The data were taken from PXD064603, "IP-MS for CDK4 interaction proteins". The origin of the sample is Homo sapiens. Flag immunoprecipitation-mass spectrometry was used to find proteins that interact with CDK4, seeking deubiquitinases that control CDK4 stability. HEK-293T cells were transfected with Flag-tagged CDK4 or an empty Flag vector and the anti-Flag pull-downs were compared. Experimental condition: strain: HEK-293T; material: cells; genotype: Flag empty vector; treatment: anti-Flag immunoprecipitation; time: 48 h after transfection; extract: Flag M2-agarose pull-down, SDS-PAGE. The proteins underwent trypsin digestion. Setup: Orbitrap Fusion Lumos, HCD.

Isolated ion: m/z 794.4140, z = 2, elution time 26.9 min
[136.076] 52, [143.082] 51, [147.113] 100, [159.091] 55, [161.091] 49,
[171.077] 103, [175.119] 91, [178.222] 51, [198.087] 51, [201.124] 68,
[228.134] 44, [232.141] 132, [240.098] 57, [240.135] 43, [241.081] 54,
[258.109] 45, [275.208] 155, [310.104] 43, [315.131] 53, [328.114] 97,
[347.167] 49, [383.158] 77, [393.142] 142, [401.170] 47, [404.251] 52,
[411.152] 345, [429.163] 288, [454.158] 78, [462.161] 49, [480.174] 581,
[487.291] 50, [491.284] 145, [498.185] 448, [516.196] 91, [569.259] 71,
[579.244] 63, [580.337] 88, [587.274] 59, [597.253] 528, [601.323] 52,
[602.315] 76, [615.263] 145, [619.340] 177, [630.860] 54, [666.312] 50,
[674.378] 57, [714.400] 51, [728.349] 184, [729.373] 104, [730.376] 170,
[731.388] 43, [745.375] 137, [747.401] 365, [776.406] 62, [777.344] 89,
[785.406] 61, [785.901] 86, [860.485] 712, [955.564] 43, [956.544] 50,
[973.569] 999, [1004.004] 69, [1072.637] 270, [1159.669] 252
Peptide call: [-17.0265]-QESTSVLLQQSEKK
P(correct): 99%
Matched intensity: 69% | Backbone bonds with an ion: 12 of 13 | Measured neutral mass: 1586.813 Da
Assigned peaks:
| m/z | ion |
|---|---|
| 147.113 | y1 |
| 275.208 | y2 |
| 404.251 | y3 |
| 491.284 | y4 |
| 619.340 | y5 |
| 747.401 | y6 |
| 860.485 | y7 |
| 973.569 | y8 |
| 487.291 | y8^2 |
| 1072.637 | y9 |
| 1159.669 | y10 |
| 580.337 | y10^2 |
| 630.860 | y11^2 |
| 674.378 | y12^2 |
| 241.081 | b2 |
| 328.114 | b3 |
| 429.163 | b4 |
| 516.196 | b5 |
| 615.263 | b6 |
| 728.349 | b7 |
| 602.315 | y5-NH3 |
| 730.376 | y6-NH3 |
| 955.564 | y8-H2O |
| 956.544 | y8-NH3 |
| 310.104 | b3-H2O |
| 411.152 | b4-H2O |
| 498.185 | b5-H2O |
| 597.253 | b6-H2O |
| 401.170 | a4 |
| 785.406 | parent-H2O^2 |
| 785.901 | parent-NH3^2 |